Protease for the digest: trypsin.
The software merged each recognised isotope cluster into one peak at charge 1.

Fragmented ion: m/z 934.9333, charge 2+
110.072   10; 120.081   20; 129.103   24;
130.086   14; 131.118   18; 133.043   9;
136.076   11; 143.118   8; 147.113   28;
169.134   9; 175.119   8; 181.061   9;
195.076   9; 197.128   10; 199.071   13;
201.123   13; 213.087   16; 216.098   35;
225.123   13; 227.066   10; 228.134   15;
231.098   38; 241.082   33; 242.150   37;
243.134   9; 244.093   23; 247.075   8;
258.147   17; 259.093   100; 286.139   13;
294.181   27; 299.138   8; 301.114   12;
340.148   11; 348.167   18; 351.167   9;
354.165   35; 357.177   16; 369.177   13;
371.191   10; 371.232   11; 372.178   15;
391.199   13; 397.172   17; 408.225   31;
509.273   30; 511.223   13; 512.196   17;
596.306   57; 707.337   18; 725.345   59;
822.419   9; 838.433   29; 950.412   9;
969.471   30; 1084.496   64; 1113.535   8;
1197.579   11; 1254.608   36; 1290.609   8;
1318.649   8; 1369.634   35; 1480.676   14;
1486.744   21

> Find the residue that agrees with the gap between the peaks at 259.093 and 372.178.
Between the peaks lies a gap of 113.085, matching leucine or isoleucine (L/I), for which the residue mass is 113.084.

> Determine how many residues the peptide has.
Residues: 16.

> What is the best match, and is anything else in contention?
- EELQDGIDMIESTNFK - 99%

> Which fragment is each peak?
[(120.08, "immonium F"), (129.10, "y1-H2O"), (130.09, "y1-NH3"), (147.11, "y1"), (216.10, "internal TN"), (225.12, "internal EL-H2O"), (231.10, "a2"), (241.08, "b2-H2O"), (242.15, "internal LQ"), (243.13, "internal EL"), (244.09, "internal QD"), (247.08, "internal DM"), (259.09, "b2"), (286.14, "internal DGI"), (294.18, "y2"), (301.11, "internal QDG"), (354.17, "b3-H2O"), (357.18, "internal LQD"), (371.19, "internal ELQ"), (372.18, "b3"), (391.20, "y3-NH3"), (408.23, "y3"), (509.27, "y4"), (596.31, "y5"), (707.34, "y6-H2O"), (725.35, "y6"), (838.43, "y7"), (969.47, "y8"), (1084.50, "y9"), (1197.58, "y10"), (1254.61, "y11"), (1369.63, "y12"), (1480.68, "y13-NH3")]